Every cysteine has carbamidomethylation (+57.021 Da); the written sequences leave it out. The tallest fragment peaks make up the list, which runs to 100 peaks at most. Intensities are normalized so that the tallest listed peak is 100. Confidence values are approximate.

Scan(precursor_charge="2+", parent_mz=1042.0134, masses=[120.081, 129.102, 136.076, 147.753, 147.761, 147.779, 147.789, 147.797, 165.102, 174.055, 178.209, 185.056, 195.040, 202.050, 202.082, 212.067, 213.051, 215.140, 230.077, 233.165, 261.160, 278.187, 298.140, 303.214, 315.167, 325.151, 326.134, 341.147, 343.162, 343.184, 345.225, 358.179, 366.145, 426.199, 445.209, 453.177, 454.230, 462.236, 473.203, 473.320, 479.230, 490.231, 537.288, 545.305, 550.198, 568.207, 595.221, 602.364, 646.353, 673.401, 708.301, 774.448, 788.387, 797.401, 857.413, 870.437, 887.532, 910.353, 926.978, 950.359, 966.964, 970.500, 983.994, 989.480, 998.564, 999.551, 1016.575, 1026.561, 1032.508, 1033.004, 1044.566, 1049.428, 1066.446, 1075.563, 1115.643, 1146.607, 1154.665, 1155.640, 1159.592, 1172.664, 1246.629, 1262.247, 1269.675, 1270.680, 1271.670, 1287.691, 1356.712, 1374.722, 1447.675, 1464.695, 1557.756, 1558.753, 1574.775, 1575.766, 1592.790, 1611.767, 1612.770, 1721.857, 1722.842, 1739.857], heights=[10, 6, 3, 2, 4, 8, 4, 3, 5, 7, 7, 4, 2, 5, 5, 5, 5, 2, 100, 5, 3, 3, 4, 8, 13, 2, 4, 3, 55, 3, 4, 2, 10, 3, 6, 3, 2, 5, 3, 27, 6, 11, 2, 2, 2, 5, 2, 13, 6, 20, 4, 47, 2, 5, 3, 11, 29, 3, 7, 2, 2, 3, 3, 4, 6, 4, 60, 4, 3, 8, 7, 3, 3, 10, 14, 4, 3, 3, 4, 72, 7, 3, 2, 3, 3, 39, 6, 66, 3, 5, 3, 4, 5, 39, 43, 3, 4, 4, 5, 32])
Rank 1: no reliable match

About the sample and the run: Organism: Borreliella burgdorferi. Sample details: run type: fraction series; strain: B31-5A4; extract: total proteome, high pH reversed-phase fractionation; fraction: fraction 1.